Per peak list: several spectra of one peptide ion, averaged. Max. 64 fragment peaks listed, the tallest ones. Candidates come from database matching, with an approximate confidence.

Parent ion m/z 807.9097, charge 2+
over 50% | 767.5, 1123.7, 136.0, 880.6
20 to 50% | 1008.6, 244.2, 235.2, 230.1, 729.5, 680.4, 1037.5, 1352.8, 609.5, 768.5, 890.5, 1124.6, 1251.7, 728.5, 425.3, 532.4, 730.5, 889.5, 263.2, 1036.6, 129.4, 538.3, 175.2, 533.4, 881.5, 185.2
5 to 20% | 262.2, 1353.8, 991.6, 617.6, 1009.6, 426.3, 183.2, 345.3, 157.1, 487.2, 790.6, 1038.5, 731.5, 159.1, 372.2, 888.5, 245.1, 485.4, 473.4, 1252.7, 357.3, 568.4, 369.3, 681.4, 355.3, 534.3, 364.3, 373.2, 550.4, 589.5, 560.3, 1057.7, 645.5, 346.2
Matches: {"VYTQDQLSAALYSR": "99%"}
Mods: none | Formula: C71H111N19O24 | Intensity explained: 55% | Backbone bonds with an ion: 12 of 13 | Order not shown by the fragments: V1-Y2
Ions assigned:
ion	m/z
y1	175.2
y2	262.2
y3	425.3
y4	538.3
y5	609.5
y6	680.4
y7	767.5
y8	880.6
y9	1008.6
y10	1123.7
y11	1251.7
y12	1352.8
b2	263.2
b3	364.3
y1-H2O	157.1
y2-H2O	244.2
y9-NH3	991.6
a2	235.2
imm Y	136.0
y6 13C	681.4
y7 13C	768.5
y8 13C	881.5
y9 13C	1009.6
y10 13C	1124.6
y11 13C	1252.7

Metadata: Organism: Zea mays. Fragmentation = HCD. Fragment tolerance: 0.5 m/z.